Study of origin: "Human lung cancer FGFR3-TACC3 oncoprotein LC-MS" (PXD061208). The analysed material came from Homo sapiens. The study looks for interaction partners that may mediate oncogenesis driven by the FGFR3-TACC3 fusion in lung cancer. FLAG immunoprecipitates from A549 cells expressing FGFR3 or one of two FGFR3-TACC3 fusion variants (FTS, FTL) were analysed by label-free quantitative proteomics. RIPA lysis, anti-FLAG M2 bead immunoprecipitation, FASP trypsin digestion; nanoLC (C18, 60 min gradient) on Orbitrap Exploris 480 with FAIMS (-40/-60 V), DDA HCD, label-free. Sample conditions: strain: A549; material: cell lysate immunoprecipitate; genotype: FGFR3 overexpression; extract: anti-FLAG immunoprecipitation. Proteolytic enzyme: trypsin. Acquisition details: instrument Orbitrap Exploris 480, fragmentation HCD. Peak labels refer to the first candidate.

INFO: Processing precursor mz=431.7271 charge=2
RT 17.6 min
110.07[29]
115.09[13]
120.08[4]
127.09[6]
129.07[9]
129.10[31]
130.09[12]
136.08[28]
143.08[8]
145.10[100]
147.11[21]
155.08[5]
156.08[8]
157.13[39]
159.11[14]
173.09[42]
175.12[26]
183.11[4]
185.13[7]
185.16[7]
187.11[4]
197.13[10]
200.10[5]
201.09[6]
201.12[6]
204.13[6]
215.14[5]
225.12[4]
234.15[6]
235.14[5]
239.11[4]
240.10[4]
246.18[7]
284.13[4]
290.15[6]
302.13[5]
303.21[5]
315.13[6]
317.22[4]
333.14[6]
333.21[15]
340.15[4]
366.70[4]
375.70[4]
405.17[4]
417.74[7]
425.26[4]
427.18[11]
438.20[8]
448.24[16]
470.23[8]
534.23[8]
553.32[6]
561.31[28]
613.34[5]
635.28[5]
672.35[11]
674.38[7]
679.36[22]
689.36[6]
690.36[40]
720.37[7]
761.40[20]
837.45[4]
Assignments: {"y1 +K": 147.11, "y2 +V": 246.18, "y3 +S": 333.21, "y4 +D": 448.24, "y6 +EI": 690.36, "y7 +A": 761.40, "b2 +TA": 173.09, "b3 +E": 302.13, "y1-H2O": 129.10, "y1-NH3": 130.09, "y6-H2O": 672.35, "b2-H2O": 155.08, "b3-H2O": 284.13, "a2": 145.10, "SV-CO internal": 159.11, "SV internal": 187.11, "AE internal": 201.09}
Peptide candidates:
1. TAEIDSVK [99%]
Theoretical neutral mass: 861.4444 Da
Precursor mass error: -5.5 ppm
Bonds covered: 7 of 7
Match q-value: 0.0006
Organism: Homo sapiens
Neutral mass: 861.440 Da
Order taken from the database: none